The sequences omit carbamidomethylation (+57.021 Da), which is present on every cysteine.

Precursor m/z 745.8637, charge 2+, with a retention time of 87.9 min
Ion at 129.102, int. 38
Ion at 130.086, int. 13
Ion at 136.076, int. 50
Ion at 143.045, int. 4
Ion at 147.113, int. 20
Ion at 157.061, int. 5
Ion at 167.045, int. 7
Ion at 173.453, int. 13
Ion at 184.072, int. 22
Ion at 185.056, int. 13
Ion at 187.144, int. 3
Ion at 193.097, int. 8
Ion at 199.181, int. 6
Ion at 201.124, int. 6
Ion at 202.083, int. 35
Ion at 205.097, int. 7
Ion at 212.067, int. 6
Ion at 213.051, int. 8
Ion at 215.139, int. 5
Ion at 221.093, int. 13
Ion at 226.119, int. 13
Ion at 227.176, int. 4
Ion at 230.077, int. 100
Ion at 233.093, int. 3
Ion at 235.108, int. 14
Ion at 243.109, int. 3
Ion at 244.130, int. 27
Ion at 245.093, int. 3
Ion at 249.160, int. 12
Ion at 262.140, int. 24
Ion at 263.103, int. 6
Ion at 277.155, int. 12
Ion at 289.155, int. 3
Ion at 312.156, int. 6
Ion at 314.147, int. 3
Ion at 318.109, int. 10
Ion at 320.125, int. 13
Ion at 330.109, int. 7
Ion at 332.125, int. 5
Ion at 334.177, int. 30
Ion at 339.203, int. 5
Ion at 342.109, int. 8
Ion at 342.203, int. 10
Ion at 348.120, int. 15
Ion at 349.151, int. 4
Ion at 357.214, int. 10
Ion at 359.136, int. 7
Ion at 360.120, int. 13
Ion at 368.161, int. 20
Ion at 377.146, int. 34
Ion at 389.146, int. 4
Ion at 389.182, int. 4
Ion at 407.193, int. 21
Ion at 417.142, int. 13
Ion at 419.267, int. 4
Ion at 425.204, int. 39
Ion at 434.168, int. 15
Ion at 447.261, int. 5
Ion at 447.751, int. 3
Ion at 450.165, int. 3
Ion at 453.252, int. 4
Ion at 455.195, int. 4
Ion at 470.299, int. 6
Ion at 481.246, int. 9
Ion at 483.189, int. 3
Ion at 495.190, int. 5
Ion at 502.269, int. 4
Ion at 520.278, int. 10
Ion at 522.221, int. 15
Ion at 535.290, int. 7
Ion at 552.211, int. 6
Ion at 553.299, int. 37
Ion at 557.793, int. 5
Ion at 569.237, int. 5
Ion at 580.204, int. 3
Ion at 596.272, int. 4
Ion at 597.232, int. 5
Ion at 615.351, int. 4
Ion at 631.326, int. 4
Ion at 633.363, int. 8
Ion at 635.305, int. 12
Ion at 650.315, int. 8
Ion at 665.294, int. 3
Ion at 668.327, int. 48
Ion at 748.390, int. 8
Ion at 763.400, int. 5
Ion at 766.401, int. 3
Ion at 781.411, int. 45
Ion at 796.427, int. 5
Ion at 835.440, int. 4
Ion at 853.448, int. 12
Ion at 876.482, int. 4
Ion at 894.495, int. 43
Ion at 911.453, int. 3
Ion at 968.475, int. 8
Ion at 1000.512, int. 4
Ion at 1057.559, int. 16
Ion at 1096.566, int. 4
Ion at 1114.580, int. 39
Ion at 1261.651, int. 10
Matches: {"NDFGYLIDKYDK": 0.50, "NDFGYIIDKYDK": 0.50}
The I/L forms fit the peaks equally well.
Peak labels (top candidate):
m/z 129.102: y1-18
m/z 130.086: y1-17
m/z 136.076: Y immonium
m/z 147.113: y1
m/z 193.097: internal GY-28
m/z 199.181: internal LI-28
m/z 202.083: a2
m/z 205.097: internal FG
m/z 212.067: b2-18
m/z 213.051: b2-17
m/z 221.093: internal GY
m/z 227.176: internal LI
m/z 230.077: b2
m/z 235.108: internal DF-28
m/z 244.130: y2-18
m/z 249.160: internal YL-28
m/z 262.140: y2
m/z 263.103: internal DF
m/z 277.155: internal YL
m/z 320.125: internal DFG
m/z 334.177: internal GYL
m/z 342.203: internal LID
m/z 349.151: a3
m/z 357.214: internal IDK
m/z 359.136: b3-18
m/z 360.120: b3-17
m/z 368.161: internal FGY
m/z 377.146: b3
m/z 407.193: y3-18
m/z 417.142: b4-17
m/z 425.204: y3
m/z 434.168: b4
m/z 447.261: internal GYLI
m/z 447.751: y7^2+
m/z 470.299: internal LIDK
m/z 481.246: internal FGYL
m/z 483.189: internal DFGY
m/z 520.278: y8-18^2+
m/z 522.221: internal DKYD
m/z 535.290: y4-18
m/z 553.299: y4
m/z 557.793: y9^2+
m/z 569.237: a5
m/z 580.204: b5-17
m/z 597.232: b5
m/z 631.326: y10^2+
m/z 650.315: y5-18
m/z 668.327: y5
m/z 763.400: y6-18
m/z 781.411: y6
m/z 876.482: y7-18
m/z 894.495: y7
m/z 1057.559: y8
m/z 1096.566: y9-18
m/z 1114.580: y9
m/z 1261.651: y10

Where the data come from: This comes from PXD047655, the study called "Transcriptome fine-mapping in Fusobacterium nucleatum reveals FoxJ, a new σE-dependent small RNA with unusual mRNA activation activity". Sample source (organism): Fusobacterium nucleatum subsp. nucleatum ATCC 23726. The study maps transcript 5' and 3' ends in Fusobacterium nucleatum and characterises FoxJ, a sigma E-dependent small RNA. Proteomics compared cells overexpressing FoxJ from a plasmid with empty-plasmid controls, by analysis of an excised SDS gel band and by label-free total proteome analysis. The sample was digested using trypsin. Instrument: Orbitrap Fusion (fragmentation by HCD).